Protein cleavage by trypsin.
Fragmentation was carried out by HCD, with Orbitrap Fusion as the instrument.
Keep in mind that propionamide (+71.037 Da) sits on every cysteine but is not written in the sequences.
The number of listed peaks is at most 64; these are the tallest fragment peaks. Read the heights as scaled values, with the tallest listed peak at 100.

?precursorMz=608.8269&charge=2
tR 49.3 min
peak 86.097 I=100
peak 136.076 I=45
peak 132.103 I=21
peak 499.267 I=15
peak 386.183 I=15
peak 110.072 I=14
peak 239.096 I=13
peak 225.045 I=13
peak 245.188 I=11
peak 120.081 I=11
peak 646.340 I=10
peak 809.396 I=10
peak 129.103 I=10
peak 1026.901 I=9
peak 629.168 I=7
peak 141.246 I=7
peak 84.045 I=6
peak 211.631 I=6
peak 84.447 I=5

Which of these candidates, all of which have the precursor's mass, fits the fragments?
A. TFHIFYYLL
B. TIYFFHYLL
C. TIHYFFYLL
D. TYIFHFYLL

A - TFHIFYYLL. Totals of matched b and y ions: 6 for A, 3 for B, 3 for C and 3 for D.

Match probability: 99%
Peak identities:
* 132.103 = y1+
* 245.188 = y2+
* 386.183 = b3+
* 499.267 = b4+
* 646.340 = b5+
* 809.396 = b6+
* 86.097 = imm(L/I)
* 110.072 = imm(H)
* 120.081 = imm(F)
* 136.076 = imm(Y)